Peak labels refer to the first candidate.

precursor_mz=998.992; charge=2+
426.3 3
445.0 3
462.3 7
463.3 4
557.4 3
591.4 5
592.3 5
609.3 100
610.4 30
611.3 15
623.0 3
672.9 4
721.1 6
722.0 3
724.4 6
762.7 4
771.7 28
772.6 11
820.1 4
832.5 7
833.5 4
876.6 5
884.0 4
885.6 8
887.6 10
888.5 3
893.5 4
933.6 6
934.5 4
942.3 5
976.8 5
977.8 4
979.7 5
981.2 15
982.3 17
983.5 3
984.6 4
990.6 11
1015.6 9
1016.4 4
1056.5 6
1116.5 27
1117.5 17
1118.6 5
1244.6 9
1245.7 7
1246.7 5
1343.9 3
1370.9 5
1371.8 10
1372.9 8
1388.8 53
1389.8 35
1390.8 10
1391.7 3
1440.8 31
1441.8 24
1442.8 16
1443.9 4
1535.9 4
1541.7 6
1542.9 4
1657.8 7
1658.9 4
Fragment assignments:
m/z 462.3: y4
m/z 557.4: b5
m/z 592.3: y5-NH3
m/z 609.3: y5
m/z 610.4: y5 M+1
m/z 623.0: y10^2
m/z 721.1: y12^2
m/z 724.4: y6
m/z 771.7: y13^2
m/z 885.6: y15^2
m/z 887.6: y7
m/z 888.5: y7 M+1
m/z 1015.6: y8
m/z 1016.4: y8 M+1
m/z 1116.5: y9
m/z 1117.5: y9 M+1
m/z 1244.6: y10
m/z 1245.7: y10 M+1
m/z 1370.9: b12-H2O
m/z 1371.8: b12-NH3
m/z 1372.9: b12-NH3 M+1
m/z 1388.8: b12
m/z 1389.8: b12 M+1
m/z 1440.8: y12
m/z 1441.8: y12 M+1
m/z 1535.9: b13
m/z 1541.7: y13
Peptide candidates:
1. NLLDTPVKTQYDFPSCR [0.99]
PTMs: none; Chemical formula: C88H137N23O28S; Calculated monoisotopic mass: 1995.9724 Da; Bonds covered: 10 of 16; Protein match: Methylcytosine dioxygenase TET2 (TET2, Q6N021); Residues the ladder does not order: N1-L2, L3-D4, P6-V7, P14-R17

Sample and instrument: Origin (species): Homo sapiens. The proteins had been digested by trypsin. Instrument used: LTQ Orbitrap Elite. Fragmentation used: CID. Fragment m/z values are accurate only to about 0.5.